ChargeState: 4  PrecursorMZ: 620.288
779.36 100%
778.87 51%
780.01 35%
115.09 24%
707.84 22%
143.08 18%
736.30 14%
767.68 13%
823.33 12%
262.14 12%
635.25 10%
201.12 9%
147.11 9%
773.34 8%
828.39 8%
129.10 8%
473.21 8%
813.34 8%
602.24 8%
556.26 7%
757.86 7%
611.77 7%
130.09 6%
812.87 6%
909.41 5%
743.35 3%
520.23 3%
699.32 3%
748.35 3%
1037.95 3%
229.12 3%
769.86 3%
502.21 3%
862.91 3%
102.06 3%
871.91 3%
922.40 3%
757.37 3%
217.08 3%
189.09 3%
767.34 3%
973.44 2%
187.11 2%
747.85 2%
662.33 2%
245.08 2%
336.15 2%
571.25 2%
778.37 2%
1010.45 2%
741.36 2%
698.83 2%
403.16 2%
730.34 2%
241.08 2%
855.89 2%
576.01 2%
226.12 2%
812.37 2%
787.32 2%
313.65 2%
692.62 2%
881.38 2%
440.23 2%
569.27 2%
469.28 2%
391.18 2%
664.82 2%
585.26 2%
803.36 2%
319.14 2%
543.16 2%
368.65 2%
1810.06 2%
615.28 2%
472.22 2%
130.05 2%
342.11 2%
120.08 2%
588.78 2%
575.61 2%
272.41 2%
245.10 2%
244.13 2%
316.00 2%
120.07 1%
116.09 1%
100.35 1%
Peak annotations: y21^3 779.36; b15^2 778.87; a2 115.09; b2 143.08; y6 736.30; y7 823.33; y2 262.14; y5 635.25; int(LD-CO) 201.12; y1 147.11; b16^2 828.39; y1-H2O 129.10; y1-NH3 130.09; y4 520.23; y13^2 iso1 748.35; int(LD) 229.12; b15-H2O^2 769.86; y4-H2O 502.21; b17-H2O^2 862.91; imm E 102.06; b17^2 871.91; y8 922.40; int(SE) 217.08; int(ST) 189.09; int(VS) 187.11; y13^2 747.85; int(DE) 245.08; y7-H2O^2 403.16; y15^2 855.89; y14^2 812.37; int(PRAD) 440.23; int(PRADE) 569.27; y3 391.18; b13^2 664.82; y14-H2O^2 803.36; y6^2 368.65; y2-H2O 244.13; a2 iso1 116.09
Interpretation: AAPRADEGSESRTLDVSTDEEDK
Match confidence: very strong, 99%
Modified residues: none; Formula: C98H160N30O45; Intensity explained: 62%; Protein: Intron Large complex component GCFC2 (GCFC2, P16383); Location: 80-102; Protein's organism: Homo sapiens; Order not shown by the fragments: P3-G8, S11-T13, L14-D15

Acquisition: In terms of species, the sample is from Homo sapiens. Recorded for this sample: material: colorectal tissue, microdissected cells (FFPE); clinical group: cancer. The peptides result from digestion with trypsin. Spectra were acquired by HCD fragmentation.